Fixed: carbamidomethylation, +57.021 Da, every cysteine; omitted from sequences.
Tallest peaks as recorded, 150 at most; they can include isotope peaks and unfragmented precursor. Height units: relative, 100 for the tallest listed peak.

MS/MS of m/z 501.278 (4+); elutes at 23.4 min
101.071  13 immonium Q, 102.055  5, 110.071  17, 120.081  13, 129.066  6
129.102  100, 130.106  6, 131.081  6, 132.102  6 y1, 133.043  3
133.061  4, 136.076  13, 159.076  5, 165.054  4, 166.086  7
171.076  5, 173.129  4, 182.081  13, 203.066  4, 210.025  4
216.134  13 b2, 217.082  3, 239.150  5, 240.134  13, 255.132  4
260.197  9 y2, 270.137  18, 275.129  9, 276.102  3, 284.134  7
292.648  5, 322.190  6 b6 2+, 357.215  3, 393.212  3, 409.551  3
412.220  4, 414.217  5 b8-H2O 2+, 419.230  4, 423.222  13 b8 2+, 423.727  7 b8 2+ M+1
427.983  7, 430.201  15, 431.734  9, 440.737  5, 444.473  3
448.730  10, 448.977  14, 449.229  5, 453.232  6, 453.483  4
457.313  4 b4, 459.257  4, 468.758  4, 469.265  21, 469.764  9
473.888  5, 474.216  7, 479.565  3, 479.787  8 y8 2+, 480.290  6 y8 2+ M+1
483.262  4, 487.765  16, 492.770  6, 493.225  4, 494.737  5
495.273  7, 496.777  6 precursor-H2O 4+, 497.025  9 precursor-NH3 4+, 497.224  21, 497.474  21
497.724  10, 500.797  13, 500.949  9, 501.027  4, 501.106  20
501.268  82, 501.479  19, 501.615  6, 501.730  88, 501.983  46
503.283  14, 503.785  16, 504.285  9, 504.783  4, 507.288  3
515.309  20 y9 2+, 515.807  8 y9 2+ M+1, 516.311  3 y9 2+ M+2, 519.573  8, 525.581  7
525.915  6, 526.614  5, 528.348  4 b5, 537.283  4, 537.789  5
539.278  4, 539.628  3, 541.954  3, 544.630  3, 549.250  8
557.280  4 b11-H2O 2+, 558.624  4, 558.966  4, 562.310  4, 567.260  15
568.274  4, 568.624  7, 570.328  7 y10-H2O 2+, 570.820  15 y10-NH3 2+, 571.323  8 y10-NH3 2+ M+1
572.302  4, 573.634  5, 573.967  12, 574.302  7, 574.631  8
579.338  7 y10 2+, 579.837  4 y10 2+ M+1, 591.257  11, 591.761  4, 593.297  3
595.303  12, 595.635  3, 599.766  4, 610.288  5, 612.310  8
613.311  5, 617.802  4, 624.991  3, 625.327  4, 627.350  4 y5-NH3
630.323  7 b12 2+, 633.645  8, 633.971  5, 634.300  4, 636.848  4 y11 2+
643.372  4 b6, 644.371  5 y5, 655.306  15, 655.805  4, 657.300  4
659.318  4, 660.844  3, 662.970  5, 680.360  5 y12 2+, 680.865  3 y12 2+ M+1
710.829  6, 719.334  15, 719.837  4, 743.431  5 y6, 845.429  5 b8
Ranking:
- SKKLADSDQASKVQQQKL, probability 0.99
PTMs: none
Chemical formula: C84H148N26O30
Organism: Homo sapiens
Residues the ladder does not order: S1-K2, K3-L4, S11-K12

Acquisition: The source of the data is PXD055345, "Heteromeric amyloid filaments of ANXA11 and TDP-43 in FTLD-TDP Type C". The sample was sourced from Homo sapiens. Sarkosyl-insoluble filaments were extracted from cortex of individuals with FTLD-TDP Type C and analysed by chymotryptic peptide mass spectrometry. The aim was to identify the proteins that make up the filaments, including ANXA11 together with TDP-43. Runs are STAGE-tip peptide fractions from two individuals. The protease used was chymotrypsin. Fragmentation was carried out by HCD, with Q Exactive Plus as the instrument.